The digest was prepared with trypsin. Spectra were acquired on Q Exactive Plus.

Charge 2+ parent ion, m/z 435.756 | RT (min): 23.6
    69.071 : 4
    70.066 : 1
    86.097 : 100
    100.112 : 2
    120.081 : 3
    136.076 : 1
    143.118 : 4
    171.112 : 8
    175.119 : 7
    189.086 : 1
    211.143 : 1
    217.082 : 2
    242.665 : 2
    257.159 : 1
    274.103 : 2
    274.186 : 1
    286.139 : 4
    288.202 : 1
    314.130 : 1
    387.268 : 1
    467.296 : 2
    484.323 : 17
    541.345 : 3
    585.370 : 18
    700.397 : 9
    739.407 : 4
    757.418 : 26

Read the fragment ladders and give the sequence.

A neutral mass of 869.497 Da follows from the precursor at m/z 435.756 with charge 2+.

The y ladder begins at 19.018 (water plus a proton) and is read from the C-terminus:
y1 175.119: +156.101 = R
y2 274.186: +99.067 = V
y3 387.268: +113.082 = L/I
y4 484.323: +97.055 = P
y5 585.370: +101.047 = T
y6 700.397: +115.027 = D
y7 757.418: +57.021 = G
From the end of the y ladder to the whole peptide (MH+): 113.09 = L/I

With a proton (1.007) as the starting point, the b ladder from the N-terminus reads:
b2 171.112: +170.105 = maybe A + V, or G + L/I; order not shown
b3 286.139: +115.027 = D

The peptide assignment is IGDTPLVR, for which the calculated mass is 869.497 Da. The steps do not tell L from I, so the letters chosen there are not shown by the ladders.

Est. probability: 99%
Interpreted peaks:
* 70.066 = immonium P
* 86.097 = immonium L/I
* 143.118 = a2
* 171.112 = b2
* 175.119 = y1
* 189.086 = DT-CO internal
* 211.143 = PL internal
* 217.082 = DT internal
* 242.665 = y4++
* 257.159 = y2-NH3
* 274.103 = GDT internal
* 274.186 = y2
* 286.139 = b3
* 387.268 = y3
* 467.296 = y4-NH3
* 484.323 = y4
* 585.370 = y5
* 700.397 = y6
* 739.407 = y7-H2O
* 757.418 = y7